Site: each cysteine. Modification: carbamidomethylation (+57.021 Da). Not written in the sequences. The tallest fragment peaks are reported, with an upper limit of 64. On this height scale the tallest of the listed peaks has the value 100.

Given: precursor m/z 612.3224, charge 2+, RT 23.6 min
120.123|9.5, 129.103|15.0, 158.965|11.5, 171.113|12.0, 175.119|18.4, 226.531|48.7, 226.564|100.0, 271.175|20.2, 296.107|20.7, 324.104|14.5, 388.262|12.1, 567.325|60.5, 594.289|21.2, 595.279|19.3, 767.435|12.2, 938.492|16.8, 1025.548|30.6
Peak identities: a2 171.113 | y1 175.119 | y5 567.325 | y7 767.435 | y9 938.492 | y10 1025.548
Matches:
1) TPSNGSLPPTPR | fairly confident
Elemental formula: C52H86N16O18
Calculated mass: 1222.6306 Da
Precursor mass error: -0.3 ppm
Explained intensity: 34%
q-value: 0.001
Protein match: T6SS Phospholipase effector Tle1-like catalytic domain-containing protein (FOMPIDRAFT_1022395, S8FQ71)
Location: 10-21
Measured neutral mass: 1222.630 Da
Order not shown by the fragments: T1-P2, N4-G5, S6-L7, P8-P11

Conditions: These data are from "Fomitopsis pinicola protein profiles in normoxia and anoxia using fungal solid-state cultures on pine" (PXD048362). Sample organism: Fomitopsis pinicola. Protease: trypsin. The peptides were measured on Orbitrap Exploris 480.